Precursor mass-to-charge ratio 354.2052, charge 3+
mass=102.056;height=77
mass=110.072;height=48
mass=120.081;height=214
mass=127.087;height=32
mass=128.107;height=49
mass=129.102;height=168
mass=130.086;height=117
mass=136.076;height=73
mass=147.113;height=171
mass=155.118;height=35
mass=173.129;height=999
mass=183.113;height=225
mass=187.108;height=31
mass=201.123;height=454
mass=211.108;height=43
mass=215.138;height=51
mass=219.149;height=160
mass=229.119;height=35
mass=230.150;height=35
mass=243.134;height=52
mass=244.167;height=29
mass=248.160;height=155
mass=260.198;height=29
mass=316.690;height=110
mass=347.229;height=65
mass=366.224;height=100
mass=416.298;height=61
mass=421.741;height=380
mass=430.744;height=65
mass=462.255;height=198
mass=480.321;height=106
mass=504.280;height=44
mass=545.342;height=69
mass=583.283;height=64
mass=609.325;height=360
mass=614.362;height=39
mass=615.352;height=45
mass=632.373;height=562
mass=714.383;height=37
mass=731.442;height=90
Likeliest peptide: SLEVSERLK
Estimated probability: 99%
Other possibilities: nothing close
Mods: none
Molecular formula: C45H81N13O16
Calculated mass: 1059.5924 Da
Mass error: +1.3 ppm
Intensity explained: 70%
Bonds covered: 7 of 8
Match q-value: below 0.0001
Protein's organism: Mus musculus
Observed mass: 1059.594 Da
Labelled peaks:
ion	m/z
imm E	102.056
y1-H2O	129.102
y1-NH3	130.086
y1	147.113
a2	173.129
b2-H2O	183.113
internal VS	187.108
b2	201.123
internal EV-H2O	211.108
internal LE-CO	215.138
internal EV	229.119
internal LE	243.134
y2	260.198
y5^2	316.690
y6^2	366.224
y3	416.298
y7-H2O^2	421.741
y7^2	430.744
y4	545.342
y5-H2O	614.362
y5-NH3	615.352
y5	632.373
y6	731.442

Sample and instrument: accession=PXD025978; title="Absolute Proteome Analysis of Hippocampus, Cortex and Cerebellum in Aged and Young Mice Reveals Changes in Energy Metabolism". Source species: Mus musculus. Conditions of this sample: strain: C57BL/10J; extract: SDS lysate, MED FASP LysC and trypsin digest. Protein digestion was performed with trypsin. Fragmentation: HCD; instrument: Q Exactive HF.